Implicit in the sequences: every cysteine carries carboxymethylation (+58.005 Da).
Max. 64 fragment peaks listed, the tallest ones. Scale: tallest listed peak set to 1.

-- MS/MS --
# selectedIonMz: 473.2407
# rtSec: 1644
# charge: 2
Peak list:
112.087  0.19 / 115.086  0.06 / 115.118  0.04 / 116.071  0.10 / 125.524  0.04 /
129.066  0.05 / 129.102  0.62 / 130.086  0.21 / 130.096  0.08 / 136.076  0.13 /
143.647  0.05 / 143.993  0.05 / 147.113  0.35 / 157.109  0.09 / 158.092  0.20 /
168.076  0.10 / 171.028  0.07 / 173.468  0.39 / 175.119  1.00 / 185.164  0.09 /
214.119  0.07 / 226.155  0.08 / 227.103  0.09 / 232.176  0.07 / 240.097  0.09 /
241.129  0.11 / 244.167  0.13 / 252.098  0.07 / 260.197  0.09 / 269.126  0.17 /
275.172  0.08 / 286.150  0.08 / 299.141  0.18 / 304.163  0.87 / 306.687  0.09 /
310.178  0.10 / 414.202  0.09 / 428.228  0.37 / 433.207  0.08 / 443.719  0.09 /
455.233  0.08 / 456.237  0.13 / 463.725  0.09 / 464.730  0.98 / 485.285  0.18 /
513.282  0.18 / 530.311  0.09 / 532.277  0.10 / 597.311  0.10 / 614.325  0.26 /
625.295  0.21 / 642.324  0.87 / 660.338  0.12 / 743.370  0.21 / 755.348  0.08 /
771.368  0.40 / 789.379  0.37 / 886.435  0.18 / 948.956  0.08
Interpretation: REQVEER
Certainty: 99%
PTMs: none
Chemical formula: C37H64N14O15
Precursor mass error: -0.8 ppm
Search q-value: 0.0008
Source protein: Nucleolar protein 56 (NOP56, O00567)
Location: 398-404
Species: Homo sapiens
Order not shown by the fragments: none
Ions assigned:
R-NH3 immonium: 112.087
y1-H2O: 157.109
y1-NH3: 158.092
y1: 175.119
b2-NH3: 269.126
b2: 286.150
y2: 304.163
y3: 433.207
precursor-NH3++: 464.730
a4: 485.285
b4: 513.282
y4: 532.277
a5: 614.325
b5-NH3: 625.295
b5: 642.324
y5: 660.338
a6: 743.370
b6: 771.368
y6: 789.379

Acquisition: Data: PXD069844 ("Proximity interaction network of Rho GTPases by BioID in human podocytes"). The biological source of the sample is Homo sapiens. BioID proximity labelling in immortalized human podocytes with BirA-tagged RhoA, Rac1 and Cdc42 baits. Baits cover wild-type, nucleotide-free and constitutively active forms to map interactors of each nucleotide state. The sample: material: immortalized podocytes, streptavidin pulldown; treatment: BioID bait Cdc42; genotype: wild type. Cleaved with trypsin. Spectra were acquired on Orbitrap Fusion.